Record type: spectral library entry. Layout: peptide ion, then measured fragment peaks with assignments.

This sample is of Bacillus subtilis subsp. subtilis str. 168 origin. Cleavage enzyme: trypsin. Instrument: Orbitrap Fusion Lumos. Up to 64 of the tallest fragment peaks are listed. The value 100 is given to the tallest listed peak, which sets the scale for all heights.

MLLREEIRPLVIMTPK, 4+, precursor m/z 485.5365
172.12(7)
178.28(27)
178.28(21)
212.81(3)
217.14(35) (a(2))
226.15(7) (y(2)-H2O)
229.12(5)
244.17(21) (y(2))
245.13(8) (b(2))
261.56(3)
345.21(6) (y(3))
371.69(3)
435.73(4)
458.24(3) (y(4)-H2O)
464.62(3)
465.29(3)
473.54(29)
473.79(23)
475.31(4)
476.25(12) (y(4))
481.03(5) (precursor-H2O++++)
481.28(3) (precursor-NH3++++)
531.85(3)
551.00(4)
551.67(3)
559.67(8)
564.97(3)
565.67(76) (y(14)+++)
584.37(4) (y(10)++)
584.87(6) (y(10)++ M+1)
589.34(6) (y(5))
597.36(10)
603.37(100) (y(15)+++)
606.69(3)
607.03(5)
607.70(3)
610.38(3)
626.37(16) (b(10)++)
630.22(3)
661.90(6)
669.89(4)
675.90(25) (b(11)++)
701.52(3)
704.41(4) (y(12)-H2O++)
726.42(5)
732.44(6) (b(12)++)
732.94(11)
769.47(5)
782.97(8)
790.56(3)
797.96(3) (b(13)++)
820.30(3)
893.52(3)
948.61(3)
1039.74(3)
1069.68(3)
1163.14(3)
1206.83(3)
1308.12(3)
1400.88(3)
1579.18(3)
1593.53(3)
1610.19(3)
1758.95(3)
Match confidence: 99%

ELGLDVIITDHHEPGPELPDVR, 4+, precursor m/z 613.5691
157.13(9)
171.11(7) (internal LG)
178.28(30)
178.28(25)
185.13(13)
193.10(14)
197.13(26)
215.14(37) (a(2))
225.12(18) (b(2)-H2O)
243.13(12) (b(2))
243.64(58) (y(4)++)
274.19(74) (y(2))
286.14(13) (internal GLD)
328.19(7) (internal LDV)
350.14(9)
362.20(7)
367.23(20)
385.21(7) (internal GLDV)
389.21(7) (y(3))
395.23(10) (b(4)-H2O)
475.29(15)
486.27(100) (y(4))
490.26(18) (y(9)++)
510.26(13) (b(5)-H2O)
524.27(12)
543.25(7)
552.25(10)
588.37(11)
599.35(16) (y(5))
604.56(14)
608.79(12)
608.98(12) (y(16)+++)
609.07(31) (precursor-H2O++++)
609.32(45) (precursor-NH3++++)
623.34(24)
642.00(22) (y(17)+++)
650.00(13)
662.98(11)
663.32(18)
680.34(66) (y(18)+++)
701.01(7)
720.84(15)
733.02(10)
735.36(7)
736.42(33)
737.05(81) (y(20)+++)
744.36(13)
756.36(37)
777.38(11)
780.04(32)
799.88(18) (y(14)++)
804.90(9) (b(15)-H2O++)
805.89(14)
856.42(33) (y(15)++)
883.42(15)
912.97(14) (y(16)++)
917.95(83) (b(17)-H2O++)
931.95(8)
968.48(13)
974.49(31) (b(18)-H2O++)
979.52(22) (y(9))
990.42(19)
1060.50(7)
1103.50(12)
Match confidence: 99%

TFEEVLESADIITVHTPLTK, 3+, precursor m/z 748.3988
178.28(20)
178.28(6)
215.14(3) (internal IT)
216.10(9)
221.13(100) (a(2))
229.12(3) (internal EV)
241.08(3) (internal EE-H2O)
243.13(5) (internal LE)
248.16(4) (y(2))
249.12(53) (b(2))
259.09(12) (internal EE)
277.12(6) (internal FE)
312.16(3)
315.17(3)
340.15(5) (internal EEV-H2O)
358.16(11) (internal EEV)
378.17(23) (b(3))
387.19(3) (internal SADI)
406.16(4) (internal FEE)
448.76(4) (y(8)++)
458.30(22) (y(4))
489.20(6) (b(4)-H2O)
507.21(28) (b(4))
516.23(8)
559.35(9) (y(5))
561.85(7) (y(10)++)
578.28(7) (a(5))
588.27(6) (b(5)-H2O)
606.28(21) (b(5))
619.36(4) (y(11)++)
654.88(7) (y(12)++)
655.38(8) (y(12)++ M+1)
665.69(5) (y(18)+++)
696.40(14) (y(6))
698.40(32) (y(13)++)
701.35(4) (b(6)-H2O)
719.36(10) (b(6))
742.40(10) (precursor-H2O+++)
743.06(10)
743.36(4)
753.91(9) (y(14)-H2O++)
762.92(47) (y(14)++)
795.47(8) (y(7))
810.45(5) (y(15)-H2O++)
819.46(79) (y(15)++)
834.47(9)
848.40(5) (b(7))
868.99(37) (y(16)++)
896.52(27) (y(8))
924.51(5) (y(17)-H2O++)
933.51(33) (y(17)++)
950.54(5)
966.53(30)
989.03(7) (y(18)-H2O++)
989.53(11) (y(18)-H2O++ M+1)
998.04(83) (y(18)++)
1009.60(21) (y(9))
1016.07(4)
1037.98(3)
1122.69(8) (y(10))
1237.71(11) (y(11))
1308.75(5) (y(12))
1395.78(8) (y(13))
1524.82(4) (y(14))
Match confidence: 99%

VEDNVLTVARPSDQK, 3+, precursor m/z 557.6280
137.71(3)
138.77(3)
141.09(4)
143.53(3)
144.14(3)
145.85(3)
145.90(4)
147.83(4)
148.06(5)
148.06(5)
148.07(5)
148.07(8)
148.08(16)
148.09(12)
148.10(6)
148.10(4)
148.12(4)
148.28(4)
174.83(5)
178.28(18)
178.28(41)
201.12(48) (a(2))
221.62(4)
229.12(42) (b(2))
230.08(10) (internal DN)
232.28(4)
257.16(9) (y(2)-H2O)
258.14(10) (y(2)-NH3)
268.42(5)
275.17(22) (y(2))
282.75(5)
289.67(6)
327.55(5)
329.15(10) (internal DNV)
344.15(9) (b(3))
397.77(5)
441.16(4) (b(4)-NH3)
450.75(8) (y(8)++)
501.27(13) (y(9)++)
552.29(6)
607.35(13) (y(11)++)
664.37(8) (y(12)++)
664.87(17)
672.59(5)
680.16(5)
699.36(8)
721.88(97) (y(13)++)
722.39(100) (y(13)++ M+1)
777.40(8) (y(14)-H2O++)
786.40(40) (y(14)++)
786.91(47) (y(14)++ M+1)
801.42(6) (y(7))
840.46(7)
900.49(7) (y(8))
933.34(5)
1001.54(8) (y(9))
1053.56(5)
1114.63(6) (y(10))
1115.62(11)
1168.60(10)
1668.55(6)
Match confidence: 99%